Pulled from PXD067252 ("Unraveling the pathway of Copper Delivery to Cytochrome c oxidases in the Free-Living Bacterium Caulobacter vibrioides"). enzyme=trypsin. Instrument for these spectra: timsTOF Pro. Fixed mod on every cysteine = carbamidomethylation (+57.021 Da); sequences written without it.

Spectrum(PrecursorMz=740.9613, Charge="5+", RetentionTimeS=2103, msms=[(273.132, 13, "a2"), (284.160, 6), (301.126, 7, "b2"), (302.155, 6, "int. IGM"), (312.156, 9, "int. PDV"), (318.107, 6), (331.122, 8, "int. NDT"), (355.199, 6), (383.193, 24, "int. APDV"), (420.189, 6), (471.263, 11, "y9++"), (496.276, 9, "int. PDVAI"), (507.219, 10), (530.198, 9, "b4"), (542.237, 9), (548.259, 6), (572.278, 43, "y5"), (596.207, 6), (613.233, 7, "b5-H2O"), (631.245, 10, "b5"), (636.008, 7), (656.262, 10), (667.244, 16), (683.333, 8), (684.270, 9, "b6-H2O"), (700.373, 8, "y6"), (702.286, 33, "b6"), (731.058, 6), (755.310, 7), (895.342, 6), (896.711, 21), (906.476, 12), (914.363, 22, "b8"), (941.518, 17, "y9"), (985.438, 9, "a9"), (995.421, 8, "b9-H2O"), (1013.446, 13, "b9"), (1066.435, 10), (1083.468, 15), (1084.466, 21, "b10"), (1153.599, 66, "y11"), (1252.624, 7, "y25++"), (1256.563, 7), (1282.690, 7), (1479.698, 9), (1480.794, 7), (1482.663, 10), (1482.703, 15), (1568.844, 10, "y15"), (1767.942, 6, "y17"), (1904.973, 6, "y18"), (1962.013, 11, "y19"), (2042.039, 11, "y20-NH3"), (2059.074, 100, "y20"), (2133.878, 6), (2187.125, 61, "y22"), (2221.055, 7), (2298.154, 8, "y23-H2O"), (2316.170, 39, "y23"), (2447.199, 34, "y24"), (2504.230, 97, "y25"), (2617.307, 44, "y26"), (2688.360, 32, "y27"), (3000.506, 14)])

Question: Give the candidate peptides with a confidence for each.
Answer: NWNDTAPDVAIGMEGAPGHQASSLKPDGALKPQGDR (99%)

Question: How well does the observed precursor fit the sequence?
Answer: theoretical_mz=740.9613; error=0.0 ppm.